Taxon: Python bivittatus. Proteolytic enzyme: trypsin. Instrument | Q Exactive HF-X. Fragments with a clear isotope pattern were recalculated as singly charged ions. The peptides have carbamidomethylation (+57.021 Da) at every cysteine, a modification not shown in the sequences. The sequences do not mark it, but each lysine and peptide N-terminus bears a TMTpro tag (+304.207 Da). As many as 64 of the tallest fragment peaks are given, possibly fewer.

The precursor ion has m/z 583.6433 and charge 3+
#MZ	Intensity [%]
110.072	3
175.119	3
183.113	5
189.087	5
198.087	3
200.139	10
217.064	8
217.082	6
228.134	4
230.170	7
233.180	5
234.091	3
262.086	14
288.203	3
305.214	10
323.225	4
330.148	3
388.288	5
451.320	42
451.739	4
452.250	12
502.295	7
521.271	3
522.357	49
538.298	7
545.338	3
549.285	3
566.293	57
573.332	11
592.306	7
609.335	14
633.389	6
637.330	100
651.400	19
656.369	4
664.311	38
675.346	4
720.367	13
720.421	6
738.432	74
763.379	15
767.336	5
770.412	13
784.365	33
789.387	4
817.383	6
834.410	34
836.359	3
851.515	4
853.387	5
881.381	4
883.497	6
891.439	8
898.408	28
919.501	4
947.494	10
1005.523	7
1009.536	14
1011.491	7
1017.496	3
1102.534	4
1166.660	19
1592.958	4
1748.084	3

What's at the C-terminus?
K, that is, lysine.

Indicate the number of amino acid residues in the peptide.
A total of 10 residues.

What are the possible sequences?
M[Oxidation]NAM[Oxidation]NISEAK - confident

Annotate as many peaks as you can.
y1	451.320
y2	522.357
y3	651.400
y4	738.432
y5	851.515
b1	452.250
b2	566.293
b3	637.330
b4	784.365
b5	898.408
b6	1011.491
y3-H2O	633.389
y4-H2O	720.421
b2-CH4SO	502.295
b3-CH4SO	573.332
b4-CH4SO	720.367
b4-NH3	767.336
b5-CH4SO	834.410
b5-NH3	881.381
b6-CH4SO	947.494
a2	538.298
a3	609.335
SE-CO internal	189.087
NI-CO internal	200.139
SE internal	217.082
NI internal	228.134
M[Oxidation]N-CO internal	234.091
M[Oxidation]N internal	262.086
intact tag	305.214

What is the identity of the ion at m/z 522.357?
The peak at m/z 522.357 comes from y2, that is, the last 2 residues (AK), charge 1+.